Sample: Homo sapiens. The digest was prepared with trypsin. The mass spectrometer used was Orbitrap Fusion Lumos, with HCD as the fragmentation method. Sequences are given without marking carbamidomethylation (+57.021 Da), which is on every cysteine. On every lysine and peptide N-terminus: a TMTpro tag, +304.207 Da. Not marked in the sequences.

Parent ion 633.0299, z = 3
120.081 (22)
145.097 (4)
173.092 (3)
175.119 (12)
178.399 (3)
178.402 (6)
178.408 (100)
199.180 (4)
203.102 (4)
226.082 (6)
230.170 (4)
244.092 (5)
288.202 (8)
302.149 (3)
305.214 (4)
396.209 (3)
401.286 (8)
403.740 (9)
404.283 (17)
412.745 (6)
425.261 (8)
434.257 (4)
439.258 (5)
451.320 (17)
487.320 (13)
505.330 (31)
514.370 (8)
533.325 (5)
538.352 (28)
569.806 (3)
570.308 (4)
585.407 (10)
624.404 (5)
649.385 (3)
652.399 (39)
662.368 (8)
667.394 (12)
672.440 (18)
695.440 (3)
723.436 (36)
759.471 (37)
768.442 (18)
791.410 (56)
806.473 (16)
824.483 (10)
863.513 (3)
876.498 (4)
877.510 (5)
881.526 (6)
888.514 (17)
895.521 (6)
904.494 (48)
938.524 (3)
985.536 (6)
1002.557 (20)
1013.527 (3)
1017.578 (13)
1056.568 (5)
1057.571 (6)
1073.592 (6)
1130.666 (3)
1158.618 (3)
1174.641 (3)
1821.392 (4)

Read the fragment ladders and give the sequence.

Taking the precursor at m/z 633.0299 with its charge of 3+, we get a neutral mass of 1896.068 Da.

Series: y; read from: C-terminus; start: water plus a proton (19.018):
y1 175.119: +156.101 = R
y2 288.202: +113.083 = L/I
y3 401.286: +113.084 = L/I
y4 514.370: +113.084 = L/I
y5 585.407: +71.037 = A
y6 672.440: +87.033 = S
y7 759.471: +87.031 = S
y8 888.514: +129.043 = E
y9 1002.557: +114.043 = N
y10 1073.592: +71.035 = A
y11 1174.641: +101.049 = T
The last y ion falls 722.43 short of MH+, which corresponds to an unresolved gap

With a proton (1.007) as the starting point, the b ladder from the N-terminus reads:
b1 404.283: +403.276 = V with the terminal +304.21
b2 505.330: +101.047 = T
b3 652.399: +147.069 = F
b4 723.436: +71.037 = A
b5 824.483: +101.047 = T
b6 895.521: +71.038 = A

This spectrum was matched to VTFATANESSALLIR, which has a computed mass of 1896.064 Da. Note that the steps do not separate L from I.

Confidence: almost certain
Interpreted peaks:
m/z 120.081: imm(F)
m/z 145.097: int(AT-CO)
m/z 173.092: int(AT)
m/z 175.119: y1
m/z 226.082: int(NE-H2O)
m/z 244.092: int(NE)
m/z 288.202: y2
m/z 305.214: whole tag
m/z 401.286: y3
m/z 404.283: b1
m/z 487.320: b2-H2O
m/z 505.330: b2
m/z 514.370: y4
m/z 585.407: y5
m/z 624.404: a3
m/z 652.399: b3
m/z 672.440: y6
m/z 695.440: a4
m/z 723.436: b4
m/z 759.471: y7
m/z 806.473: b5-H2O
m/z 824.483: b5
m/z 877.510: b6-H2O
m/z 888.514: y8
m/z 895.521: b6
m/z 985.536: y9-NH3
m/z 1002.557: y9
m/z 1056.568: y10-NH3
m/z 1073.592: y10
m/z 1174.641: y11
Looks chimeric with: EVEELILTESK, charge 3, m/z 633.37; its peaks: y1 451.320, b2 533.325, y2 538.352, b3 662.368, y3 667.394, y4 768.442, b4 791.410, y5 881.526, b5 904.494, b6 1017.578, b7 1130.666